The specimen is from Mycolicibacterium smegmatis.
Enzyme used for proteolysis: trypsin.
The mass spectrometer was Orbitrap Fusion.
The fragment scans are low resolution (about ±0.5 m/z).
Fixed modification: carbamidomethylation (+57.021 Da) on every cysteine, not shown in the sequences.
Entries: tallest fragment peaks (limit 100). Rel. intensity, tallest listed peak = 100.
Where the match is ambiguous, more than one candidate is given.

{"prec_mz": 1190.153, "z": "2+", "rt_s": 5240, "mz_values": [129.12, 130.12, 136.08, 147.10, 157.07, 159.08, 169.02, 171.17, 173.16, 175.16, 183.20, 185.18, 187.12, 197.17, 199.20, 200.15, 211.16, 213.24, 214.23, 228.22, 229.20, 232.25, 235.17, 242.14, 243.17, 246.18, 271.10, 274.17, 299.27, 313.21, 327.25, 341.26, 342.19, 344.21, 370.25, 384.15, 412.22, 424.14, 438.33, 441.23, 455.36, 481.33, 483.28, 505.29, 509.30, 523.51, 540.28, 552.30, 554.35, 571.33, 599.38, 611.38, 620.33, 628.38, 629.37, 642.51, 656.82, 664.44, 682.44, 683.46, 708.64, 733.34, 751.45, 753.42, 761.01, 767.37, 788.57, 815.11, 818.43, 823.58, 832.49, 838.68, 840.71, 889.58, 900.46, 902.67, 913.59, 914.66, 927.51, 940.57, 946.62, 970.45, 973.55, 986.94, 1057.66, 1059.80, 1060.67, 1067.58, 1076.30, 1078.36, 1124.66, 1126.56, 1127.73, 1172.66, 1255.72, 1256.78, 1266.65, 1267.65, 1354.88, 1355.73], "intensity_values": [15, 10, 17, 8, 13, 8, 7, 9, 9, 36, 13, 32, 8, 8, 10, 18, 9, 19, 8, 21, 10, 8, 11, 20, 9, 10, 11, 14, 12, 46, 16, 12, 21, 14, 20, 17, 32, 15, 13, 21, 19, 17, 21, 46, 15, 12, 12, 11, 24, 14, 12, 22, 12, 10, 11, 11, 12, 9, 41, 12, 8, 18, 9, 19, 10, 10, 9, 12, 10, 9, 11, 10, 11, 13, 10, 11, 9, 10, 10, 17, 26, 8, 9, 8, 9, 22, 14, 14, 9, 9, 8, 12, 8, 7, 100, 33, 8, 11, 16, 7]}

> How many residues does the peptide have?
It contains 26 residues.

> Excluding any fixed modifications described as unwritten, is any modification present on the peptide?
The answer is no.

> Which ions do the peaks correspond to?
175.16 is y1, 246.18 is y2, 505.29 is y5, 620.33 is y6, 733.34 is y7, 832.49 is y8, 889.58 is y9, 946.62 is y10, 1255.72 is y13, 628.38 is y13^2+, 1354.88 is y14, 913.59 is y20^2+, 185.18 is b2, 313.21 is b3, 412.22 is b4, 483.28 is b5, 554.35 is b6, 611.38 is b7, 682.44 is b8, 753.42 is b9, 1124.66 is b13, 228.22 is y2-18, 664.44 is b8-18, 455.36 is a5, 157.07 is a2 or y1-18, 683.46 is b8 13C, 1256.78 is y13 13C, 1355.73 is y14 13C

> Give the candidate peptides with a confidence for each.
AIQVAAGAASGQVPVLGGVIDTGTAR (confident)

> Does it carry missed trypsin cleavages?
Zero.